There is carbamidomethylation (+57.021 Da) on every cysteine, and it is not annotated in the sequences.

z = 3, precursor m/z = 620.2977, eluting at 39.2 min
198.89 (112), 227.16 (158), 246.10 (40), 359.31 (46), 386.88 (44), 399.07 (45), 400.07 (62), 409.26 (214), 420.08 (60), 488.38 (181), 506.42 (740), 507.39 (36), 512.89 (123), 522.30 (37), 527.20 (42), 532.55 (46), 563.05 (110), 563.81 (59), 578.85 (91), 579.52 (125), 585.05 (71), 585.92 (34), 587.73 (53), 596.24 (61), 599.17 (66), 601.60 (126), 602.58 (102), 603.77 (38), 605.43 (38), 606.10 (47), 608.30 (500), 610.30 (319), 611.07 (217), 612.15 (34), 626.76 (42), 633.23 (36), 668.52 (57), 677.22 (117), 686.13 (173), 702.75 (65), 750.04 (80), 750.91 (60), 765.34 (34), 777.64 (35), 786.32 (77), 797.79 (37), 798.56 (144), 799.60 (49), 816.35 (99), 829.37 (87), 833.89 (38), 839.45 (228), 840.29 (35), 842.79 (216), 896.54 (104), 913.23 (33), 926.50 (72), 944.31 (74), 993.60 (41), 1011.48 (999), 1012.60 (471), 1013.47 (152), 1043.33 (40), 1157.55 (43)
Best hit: APGADDN[Deamidated]GTGSVNTLEALR - high
Formula: C75H123N23O32
Calculated mass: 1857.8704 Da
Cleavages seen: 8 of 18
Observed mass: 1857.871 Da
Residues whose order the peaks leave open: A1-D6, N7-S11, A17-L18
Ion assignments: y3+ 359.31, y4+ 488.38, b6+ 527.20, b13++ 579.52, y5+ 601.60, b15++ 686.13, y7-H2O+ 798.56, y7+ 816.35, b10-H2O+ 839.45, b10-H2O+ isotope 840.29, b18++ 842.79, b11-H2O+ 926.50, b11+ 944.31, b13+ 1157.55

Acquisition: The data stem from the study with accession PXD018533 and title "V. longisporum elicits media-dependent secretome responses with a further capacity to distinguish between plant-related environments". Organism(s): Verticillium longisporum. Sample conditions: strain: Vl43; material: culture supernatant (exoproteome); medium: simulated xylem medium; time: 4 days in test medium after 4 days pre-culture. Protease for the digest: trypsin. Note that the data were acquired on LTQ Orbitrap Velos with CID fragmentation. Fragment tolerance: 0.5 m/z.